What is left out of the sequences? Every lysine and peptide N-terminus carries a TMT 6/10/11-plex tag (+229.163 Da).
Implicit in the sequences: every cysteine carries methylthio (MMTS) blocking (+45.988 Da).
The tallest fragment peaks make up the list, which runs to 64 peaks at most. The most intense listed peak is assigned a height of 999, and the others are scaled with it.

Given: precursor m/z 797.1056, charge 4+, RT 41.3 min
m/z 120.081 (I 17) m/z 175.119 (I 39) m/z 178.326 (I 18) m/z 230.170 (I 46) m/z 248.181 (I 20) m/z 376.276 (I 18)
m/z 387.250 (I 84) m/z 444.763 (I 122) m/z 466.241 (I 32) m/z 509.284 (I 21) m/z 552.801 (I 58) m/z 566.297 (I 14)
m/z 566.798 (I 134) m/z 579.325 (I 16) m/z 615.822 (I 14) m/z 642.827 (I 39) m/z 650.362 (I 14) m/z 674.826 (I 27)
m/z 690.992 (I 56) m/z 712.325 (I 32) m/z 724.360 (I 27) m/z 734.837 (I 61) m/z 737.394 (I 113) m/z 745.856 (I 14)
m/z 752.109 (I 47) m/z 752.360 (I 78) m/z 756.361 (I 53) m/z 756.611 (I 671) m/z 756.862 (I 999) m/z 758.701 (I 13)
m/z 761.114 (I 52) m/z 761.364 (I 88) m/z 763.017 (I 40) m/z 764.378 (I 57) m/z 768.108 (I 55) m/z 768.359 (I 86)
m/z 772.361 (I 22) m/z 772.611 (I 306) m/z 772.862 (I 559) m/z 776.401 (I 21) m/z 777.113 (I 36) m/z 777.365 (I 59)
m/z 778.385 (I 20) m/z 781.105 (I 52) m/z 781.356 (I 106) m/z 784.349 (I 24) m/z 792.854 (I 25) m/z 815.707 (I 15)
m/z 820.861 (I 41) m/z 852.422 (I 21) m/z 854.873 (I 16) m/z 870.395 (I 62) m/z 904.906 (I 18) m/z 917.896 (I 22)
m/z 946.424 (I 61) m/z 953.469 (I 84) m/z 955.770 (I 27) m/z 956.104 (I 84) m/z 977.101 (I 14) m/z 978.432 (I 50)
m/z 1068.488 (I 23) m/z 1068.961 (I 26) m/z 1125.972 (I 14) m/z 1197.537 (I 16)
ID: AKDDEDM(ox)S(ph)VGDRDEDTDSAIGSFR
Reliability: 99%
Not ruled out: none in contention
Mods: oxidation on M7 and phosphorylation on S8; Molecular formula: C120[13C]8H204N33[15N]2O55PS; Calculated monoisotopic mass: 3184.3909 Da; Intensity explained: 41%; Bonds covered: 16 of 23; Measured neutral mass: 3184.393 Da
Labelled peaks:
120.08 → imm(F)
175.12 → y1
230.17 → tag ion
387.25 → b3^2
444.76 → b4^2
466.24 → y4
509.28 → b5^2
566.80 → b6^2
579.33 → y5
650.36 → y6
674.83 → b8-98^2
724.36 → b9-98^2
734.84 → y13^2
737.39 → y7
772.61 → precursor-98^4
772.86 → precursor-98^4 M+1
781.11 → precursor-64^4
781.36 → precursor-64^4 M+1
792.85 → precursor-17^4
820.86 → y15^2
852.42 → y8
870.40 → y16^2
904.91 → y17-98^2
953.47 → y9
978.43 → y18-98^2
1068.49 → y10
1197.54 → y11

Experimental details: The sample was obtained from Mus musculus. Experimental condition: strain: C57BL/6J; material: quadriceps muscle; extract: TiO2 phosphopeptide enrichment (acetyl-lysine flow-through); sex: male; mixed groups: young, aged, aged + Corylin, pooled reference. Proteins were digested with trypsin. Instrument = Orbitrap Fusion Lumos.